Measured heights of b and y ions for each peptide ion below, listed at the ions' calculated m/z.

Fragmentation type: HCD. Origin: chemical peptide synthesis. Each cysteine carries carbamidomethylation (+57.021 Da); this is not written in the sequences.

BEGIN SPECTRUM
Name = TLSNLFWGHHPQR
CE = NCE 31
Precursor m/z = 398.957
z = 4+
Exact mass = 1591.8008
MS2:
> 175.1190 65 [y1]
> 200.6188 4 [y3++]
> 215.1390 53 [b2]
> 269.1483 13 [y4++]
> 302.1711 8 [b3]
> 303.1775 8 [y2]
> 337.6777 24 [y5++]
> 366.1884 26 [y6++]
> 400.2303 100 [y3]
> 416.2140 22 [b4]
> 459.2281 49 [y7++]
> 460.2303 47 [y11+++]
> 529.2980 27 [b5]
> 532.7623 21 [y8++]
> 537.2892 62 [y4]
> 589.3043 10 [y9++]
> 646.3258 3 [y10++]
> 674.3481 10 [y5]
> 689.8418 2 [y11++]
> 731.3696 25 [y6]
> 917.4489 6 [y7]
END SPECTRUM

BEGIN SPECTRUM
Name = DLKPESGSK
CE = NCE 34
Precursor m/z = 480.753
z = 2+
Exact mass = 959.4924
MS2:
> 147.1128 27 [y1]
> 229.1183 5 [b2]
> 234.1448 4 [y2]
> 423.2400 100 [y8++]
> 732.3887 7 [y7]
> 814.3941 2 [b8]
> 845.4727 1 [y8]
END SPECTRUM

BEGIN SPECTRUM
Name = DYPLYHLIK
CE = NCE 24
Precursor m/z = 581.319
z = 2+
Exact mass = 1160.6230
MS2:
> 147.1128 3 [y1]
> 260.1969 1 [y2]
> 279.0975 8 [b2]
> 373.2809 1 [y3]
> 376.1503 2 [b3]
> 393.7473 1 [y6++]
> 442.2737 100 [y7++]
> 489.2344 1 [b4]
> 510.3398 2 [y4]
> 523.8053 8 [y8++]
> 652.2977 1 [b5]
> 673.4032 6 [y5]
> 786.4872 5 [y6]
> 789.3566 1 [b6]
> 883.5400 38 [y7]
> 902.4407 1 [b7]
> 1015.5247 3 [b8]
END SPECTRUM

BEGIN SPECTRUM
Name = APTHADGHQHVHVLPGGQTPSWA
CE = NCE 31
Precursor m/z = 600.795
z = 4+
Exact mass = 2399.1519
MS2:
> 169.0972 54 [b2]
> 276.1343 43 [y2]
> 363.1663 8 [y3]
> 460.2191 26 [y4]
> 463.2253 10 [b13+++]
> 478.2408 52 [b5]
> 576.2707 22 [b11++]
> 593.2678 25 [b6]
> 613.9714 11 [b18+++]
> 641.6467 24 [y18+++]
> 644.8001 41 [b12++]
> 647.6540 20 [b19+++]
> 694.3344 72 [b13++]
> 750.8763 100 [b14++]
> 799.4028 10 [b15++]
> 856.4242 28 [b17++]
> 904.4530 30 [y17++]
> 920.4535 49 [b18++]
> 961.9664 20 [y18++]
END SPECTRUM

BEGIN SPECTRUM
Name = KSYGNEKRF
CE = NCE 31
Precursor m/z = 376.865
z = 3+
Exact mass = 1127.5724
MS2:
> 166.0863 3 [y1]
> 216.1343 1 [b2]
> 225.6448 1 [y3++]
> 290.1661 1 [y4++]
> 322.1874 17 [y2]
> 347.1876 5 [y5++]
> 375.6983 26 [y6++]
> 379.1976 2 [b3]
> 404.2034 2 [b7++]
> 436.2191 2 [b4]
> 450.2823 41 [y3]
> 457.2299 22 [y7++]
> 500.7460 22 [y8++]
> 550.2620 2 [b5]
> 579.3250 22 [y4]
> 693.3679 15 [y5]
> 750.3893 100 [y6]
> 913.4526 4 [y7]
END SPECTRUM

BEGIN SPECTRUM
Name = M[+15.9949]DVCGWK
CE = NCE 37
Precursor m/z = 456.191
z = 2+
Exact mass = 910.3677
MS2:
> 147.1128 85 [y1]
> 263.0696 32 [b2]
> 333.1921 43 [y2]
> 362.1380 22 [b3]
> 390.2136 65 [y3]
> 550.2442 100 [y4]
> 649.3126 27 [y5]
> 764.3396 23 [y6]
END SPECTRUM

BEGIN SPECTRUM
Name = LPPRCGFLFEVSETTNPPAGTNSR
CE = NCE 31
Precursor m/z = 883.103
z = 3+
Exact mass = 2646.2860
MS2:
> 175.1190 11 [y1]
> 211.1441 18 [b2]
> 351.6801 9 [y7++]
> 376.1939 3 [y3]
> 400.2065 39 [y8++]
> 534.2631 7 [y5]
> 544.7891 4 [b9++]
> 605.3002 7 [y6]
> 609.3104 17 [b10++]
> 622.7969 2 [y12++]
> 658.8446 5 [b11++]
> 681.3501 2 [b6]
> 702.3529 33 [y7]
> 702.3607 33 [b12++]
> 799.4057 100 [y8]
> 828.4185 10 [b7]
> 913.4486 24 [y9]
> 941.5026 11 [b8]
> 1014.4963 12 [y10]
> 1088.5709 8 [b9]
> 1115.5439 9 [y11]
> 1136.5570 13 [b21++]
> 1217.6135 11 [b10]
> 1219.0819 3 [y22++]
> 1244.5865 5 [y12]
> 1267.6083 3 [y23++]
> 1316.6820 5 [b11]
> 1331.6187 10 [y13]
END SPECTRUM

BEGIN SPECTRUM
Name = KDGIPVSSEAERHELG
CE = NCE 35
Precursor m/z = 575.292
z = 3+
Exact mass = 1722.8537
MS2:
> 189.1234 21 [y2]
> 244.1292 51 [b2]
> 256.1474 9 [b5++]
> 301.1506 9 [b3]
> 305.6816 2 [b6++]
> 306.1666 4 [y5++]
> 318.1660 2 [y3]
> 349.1976 2 [b7++]
> 370.6879 1 [y6++]
> 406.2065 10 [y7++]
> 414.2347 69 [b4]
> 455.2249 8 [y4]
> 457.2349 1 [b9++]
> 470.7278 4 [y8++]
> 511.2875 23 [b5]
> 514.2438 8 [y9++]
> 557.2748 1 [b11++]
> 557.7598 24 [y10++]
> 607.2940 7 [y11++]
> 610.3559 17 [b6]
> 611.3260 16 [y5]
> 635.3253 9 [b12++]
> 655.8204 100 [y12++]
> 697.3879 5 [b7]
> 703.8548 18 [b13++]
> 712.3624 2 [y13++]
> 740.3686 15 [y6]
> 740.8732 4 [y14++]
> 768.3761 14 [b14++]
> 784.4199 4 [b8]
> 798.3867 7 [y15++]
> 811.4057 32 [y7]
> 913.4625 2 [b9]
> 940.4483 12 [y8]
> 1027.4803 20 [y9]
> 1114.5123 44 [y10]
> 1213.5808 5 [y11]
> 1310.6335 2 [y12]
END SPECTRUM

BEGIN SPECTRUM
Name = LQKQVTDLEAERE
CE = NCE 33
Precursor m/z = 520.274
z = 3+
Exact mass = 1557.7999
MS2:
> 148.0604 3 [y1]
> 242.1499 20 [b2]
> 252.6243 2 [y4++]
> 299.1896 1 [b5++]
> 304.1616 12 [y2]
> 349.7134 2 [b6++]
> 370.2449 3 [b3]
> 373.6876 4 [y6++]
> 407.2269 16 [b7++]
> 433.2041 17 [y3]
> 463.7689 3 [b8++]
> 498.3035 12 [b4]
> 504.2412 100 [y4]
> 528.2902 1 [b9++]
> 597.3719 8 [b5]
> 633.2839 96 [y5]
> 659.3359 20 [y11++]
> 698.4196 2 [b6]
> 723.3652 3 [y12++]
> 746.3679 31 [y6]
> 813.4465 17 [b7]
> 861.3948 32 [y7]
> 962.4425 16 [y8]
> 1061.5110 8 [y9]
> 1189.5696 5 [y10]
END SPECTRUM

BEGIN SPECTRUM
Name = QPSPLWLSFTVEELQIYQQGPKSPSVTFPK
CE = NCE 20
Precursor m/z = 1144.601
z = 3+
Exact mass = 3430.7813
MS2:
> 226.1186 11 [b2]
> 244.1656 20 [y2]
> 313.1506 12 [b3]
> 391.2340 7 [y3]
> 492.2816 6 [y4]
> 700.8802 6 [y13++]
> 709.3668 6 [b6]
> 782.4119 12 [y14++]
> 862.4669 7 [y8]
> 902.9832 11 [y16++]
> 959.5253 11 [y17++]
> 1024.0466 9 [y18++]
> 1056.5513 5 [b9]
> 1088.5679 34 [y19++]
> 1138.1021 23 [y20++]
> 1188.6259 37 [y21++]
> 1262.1602 20 [y22++]
> 1305.6761 100 [y23++]
> 1362.2181 64 [y24++]
> 1455.2578 38 [y25++]
> 1560.3263 6 [y27++]
END SPECTRUM

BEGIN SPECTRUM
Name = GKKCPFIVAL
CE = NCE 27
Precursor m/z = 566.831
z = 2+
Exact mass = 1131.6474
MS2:
> 132.1019 36 [y1]
> 186.1237 11 [b2]
> 203.1390 53 [y2]
> 302.2074 15 [y3]
> 314.2187 4 [b3]
> 359.6889 7 [b6++]
> 416.2309 26 [b7++]
> 465.7651 100 [b8++]
> 474.2493 17 [b4]
> 501.2837 99 [b9++]
> 659.4127 9 [y6]
> 718.3705 10 [b6]
> 831.4545 51 [b7]
> 930.5229 62 [b8]
> 947.5383 8 [y8]
> 1001.5601 20 [b9]
END SPECTRUM

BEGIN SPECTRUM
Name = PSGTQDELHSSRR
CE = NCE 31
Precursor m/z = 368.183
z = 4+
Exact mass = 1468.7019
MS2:
> 175.1190 62 [y1]
> 185.0921 27 [b2]
> 214.7859 20 [y5+++]
> 242.1135 15 [b3]
> 252.4805 11 [y6+++]
> 253.1457 18 [y4++]
> 321.6751 91 [y5++]
> 343.1612 28 [b4]
> 378.2172 82 [y6++]
> 442.7385 87 [y7++]
> 471.2198 10 [b5]
> 500.2520 100 [y8++]
> 564.2812 25 [y9++]
> 586.2467 15 [b6]
> 614.8051 15 [y10++]
> 643.3158 20 [y11++]
END SPECTRUM

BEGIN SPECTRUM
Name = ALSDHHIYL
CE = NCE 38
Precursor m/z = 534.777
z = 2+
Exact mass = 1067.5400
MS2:
> 132.1019 12 [y1]
> 185.1284 31 [b2]
> 272.1605 2 [b3]
> 295.1652 41 [y2]
> 331.1562 7 [b6++]
> 387.6983 3 [b7++]
> 442.7167 3 [y7++]
> 499.2587 1 [y8++]
> 524.2463 32 [b5]
> 545.3082 14 [y4]
> 661.3052 100 [b6]
> 682.3671 10 [y5]
> 774.3893 23 [b7]
> 797.3940 2 [y6]
> 884.4261 15 [y7]
> 937.4526 3 [b8]
END SPECTRUM

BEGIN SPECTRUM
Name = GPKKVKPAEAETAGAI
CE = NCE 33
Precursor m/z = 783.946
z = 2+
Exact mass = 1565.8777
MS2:
> 132.1019 23 [y1]
> 155.0815 35 [b2]
> 203.1390 18 [y2]
> 260.1605 9 [y3]
> 283.1765 37 [b3]
> 331.1976 7 [y4]
> 411.2714 30 [b4]
> 432.2453 7 [y5]
> 468.2873 9 [b9++]
> 503.8058 19 [b10++]
> 510.3398 64 [b5]
> 568.3271 33 [b11++]
> 618.8510 57 [b12++]
> 638.4348 26 [b6]
> 654.3695 77 [b13++]
> 682.8802 100 [b14++]
> 718.3988 100 [b15++]
> 806.5247 7 [b8]
> 929.4575 11 [y10]
> 935.5673 13 [b9]
> 1006.6044 17 [b10]
> 1057.5524 10 [y11]
> 1135.6470 26 [b11]
> 1156.6208 6 [y12]
> 1236.6947 10 [b12]
> 1284.7158 6 [y13]
> 1307.7318 12 [b13]
> 1364.7533 7 [b14]
> 1435.7904 4 [b15]
END SPECTRUM